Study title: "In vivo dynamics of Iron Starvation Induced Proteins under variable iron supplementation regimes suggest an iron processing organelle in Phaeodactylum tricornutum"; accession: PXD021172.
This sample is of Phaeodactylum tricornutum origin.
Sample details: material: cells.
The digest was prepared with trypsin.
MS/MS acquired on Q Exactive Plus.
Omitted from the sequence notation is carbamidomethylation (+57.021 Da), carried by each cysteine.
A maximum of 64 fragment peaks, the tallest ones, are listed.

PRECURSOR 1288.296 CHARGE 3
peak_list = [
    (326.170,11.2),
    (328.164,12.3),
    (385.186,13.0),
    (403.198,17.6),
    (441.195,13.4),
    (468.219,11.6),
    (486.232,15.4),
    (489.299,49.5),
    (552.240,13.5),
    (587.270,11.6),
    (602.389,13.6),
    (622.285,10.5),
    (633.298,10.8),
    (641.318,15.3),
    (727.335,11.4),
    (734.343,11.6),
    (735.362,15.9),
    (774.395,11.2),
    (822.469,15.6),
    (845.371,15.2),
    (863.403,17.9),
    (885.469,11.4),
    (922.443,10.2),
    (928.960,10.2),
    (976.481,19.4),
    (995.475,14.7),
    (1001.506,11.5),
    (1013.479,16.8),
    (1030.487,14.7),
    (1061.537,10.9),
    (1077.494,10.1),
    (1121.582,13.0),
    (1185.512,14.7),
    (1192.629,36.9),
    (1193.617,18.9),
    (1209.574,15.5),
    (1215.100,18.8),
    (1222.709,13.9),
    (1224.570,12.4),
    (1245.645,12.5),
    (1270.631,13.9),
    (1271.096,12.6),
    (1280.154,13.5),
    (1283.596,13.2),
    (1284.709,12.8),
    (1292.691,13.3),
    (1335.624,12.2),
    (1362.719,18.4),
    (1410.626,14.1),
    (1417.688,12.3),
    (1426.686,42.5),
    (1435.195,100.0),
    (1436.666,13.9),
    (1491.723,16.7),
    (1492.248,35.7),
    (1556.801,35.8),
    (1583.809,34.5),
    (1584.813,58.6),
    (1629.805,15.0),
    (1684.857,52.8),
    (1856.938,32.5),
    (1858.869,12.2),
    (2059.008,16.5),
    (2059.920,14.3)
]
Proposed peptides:
* TTGPFTFELP[+15.9949]EVDLSGIADGDGAGHAVNQQGYITQIK - 0.30
Observed mass: 3861.866 Da
Assignments: 1435.195 -> y28++, 1684.857 -> y16, 489.299 -> y4, 1426.686 -> y28-NH3++, 1192.629 -> y10, 1556.801 -> y14, 1856.938 -> y18, 976.481 -> b9-H2O, 1362.719 -> y12, 863.403 -> b8-H2O, 1013.479 -> y20-NH3++, 1491.723 -> y29++, 735.362 -> int PFTFEL, 822.469 -> y7, 486.232 -> b5-H2O, 1629.805 -> y31++, 602.389 -> y5, 1858.869 -> b36++, 1335.624 -> b12, 587.270 -> b6-H2O, 734.343 -> b7-H2O, 1061.537 -> y9-NH3, 622.285 -> int PFTFE, 928.960 -> y18++